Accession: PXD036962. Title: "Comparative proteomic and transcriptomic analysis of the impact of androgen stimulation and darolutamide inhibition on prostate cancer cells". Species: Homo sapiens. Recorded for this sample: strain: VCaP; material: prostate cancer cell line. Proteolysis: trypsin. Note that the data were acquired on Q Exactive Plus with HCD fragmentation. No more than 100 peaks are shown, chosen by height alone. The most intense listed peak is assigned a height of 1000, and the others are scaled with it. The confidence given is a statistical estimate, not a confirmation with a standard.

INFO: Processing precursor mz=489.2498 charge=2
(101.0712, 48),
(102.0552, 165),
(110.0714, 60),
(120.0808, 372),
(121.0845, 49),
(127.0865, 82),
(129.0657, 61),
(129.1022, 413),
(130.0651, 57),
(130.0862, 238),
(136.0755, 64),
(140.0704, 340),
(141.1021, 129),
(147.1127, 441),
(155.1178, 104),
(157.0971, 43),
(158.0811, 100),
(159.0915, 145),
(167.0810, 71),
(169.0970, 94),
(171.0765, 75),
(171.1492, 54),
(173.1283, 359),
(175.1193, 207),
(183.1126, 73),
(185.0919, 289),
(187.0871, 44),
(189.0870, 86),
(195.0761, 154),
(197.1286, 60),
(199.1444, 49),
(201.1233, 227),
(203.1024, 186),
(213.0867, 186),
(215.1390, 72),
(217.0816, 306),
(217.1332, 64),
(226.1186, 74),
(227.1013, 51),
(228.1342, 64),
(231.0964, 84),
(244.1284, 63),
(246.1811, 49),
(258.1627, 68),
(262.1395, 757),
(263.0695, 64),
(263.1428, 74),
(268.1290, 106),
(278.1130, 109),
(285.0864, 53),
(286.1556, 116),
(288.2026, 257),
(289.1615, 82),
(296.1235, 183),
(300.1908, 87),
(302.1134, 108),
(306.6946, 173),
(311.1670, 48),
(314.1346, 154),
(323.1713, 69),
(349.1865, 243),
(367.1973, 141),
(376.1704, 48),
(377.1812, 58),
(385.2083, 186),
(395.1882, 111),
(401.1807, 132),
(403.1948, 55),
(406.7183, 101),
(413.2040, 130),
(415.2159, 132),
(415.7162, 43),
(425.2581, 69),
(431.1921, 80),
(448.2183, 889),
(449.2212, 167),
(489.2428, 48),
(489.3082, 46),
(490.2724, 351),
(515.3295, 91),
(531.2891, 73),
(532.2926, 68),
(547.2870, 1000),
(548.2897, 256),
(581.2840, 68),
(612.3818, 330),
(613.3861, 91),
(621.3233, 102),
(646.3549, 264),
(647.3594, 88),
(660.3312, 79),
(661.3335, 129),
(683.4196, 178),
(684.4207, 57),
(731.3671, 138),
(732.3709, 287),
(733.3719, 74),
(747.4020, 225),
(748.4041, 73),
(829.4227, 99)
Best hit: ETTVVWDK - firm, 99%
Mods: none
Formula: C44H68N10O15
Theoretical neutral mass: 976.4866 Da
Matched intensity: 41%
Bond coverage: 6 of 7
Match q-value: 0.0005
Residues the ladder does not order: E1-T2
Interpreted peaks: 547.2870: y4; 448.2183: y3; 262.1395: y2; 147.1127: y1; 129.1022: y1-H2O; 646.3549: y5; 548.2897: y4 iso1; 130.0862: y1-NH3; 747.4020: y6; 213.0867: b2-H2O; 203.1024: a2; 449.2212: y3 iso1; 102.0552: a1; 314.1346: b3-H2O; 159.0915: W immonium; 401.1807: int VWD; 413.2040: b4-H2O; 647.3594: y5 iso1; 300.1908: int TVV; 231.0964: b2; 431.1921: y3-NH3; 263.1428: y2 iso1; 748.4041: y6 iso1; 244.1284: y2-H2O